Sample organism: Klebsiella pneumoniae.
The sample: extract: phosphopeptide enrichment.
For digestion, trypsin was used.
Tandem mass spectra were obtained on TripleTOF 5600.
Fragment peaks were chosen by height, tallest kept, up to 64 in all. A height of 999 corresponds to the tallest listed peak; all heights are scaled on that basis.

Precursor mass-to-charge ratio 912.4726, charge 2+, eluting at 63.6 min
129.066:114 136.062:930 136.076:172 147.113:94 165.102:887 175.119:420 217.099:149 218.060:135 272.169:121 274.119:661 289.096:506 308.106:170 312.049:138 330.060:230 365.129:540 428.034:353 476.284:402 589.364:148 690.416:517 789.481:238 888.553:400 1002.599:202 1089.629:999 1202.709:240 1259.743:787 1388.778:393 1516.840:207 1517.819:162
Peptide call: FC[+57.0215]GAEGLSNVVTLSTLR
P(correct): 0.99
Molecular formula: C78H130N22O26S
Error: +3.2 ppm
Share of listed intensity explained: 62%
Cleavages seen: 13 of 16
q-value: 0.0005
Precursor neutral mass: 1822.931 Da
Residues whose order the peaks leave open: F1-C2, S14-L16
Ions assigned:
129.066 → internal-GA
175.119 → y1+
218.060 → internal-C[+57.0215]G
289.096 → internal-C[+57.0215]GA
308.106 → b2+
365.129 → b3+
476.284 → y4+
589.364 → y5+
690.416 → y6+
789.481 → y7+
888.553 → y8+
1002.599 → y9+
1089.629 → y10+
1202.709 → y11+
1259.743 → y12+
1388.778 → y13+
1516.840 → y15+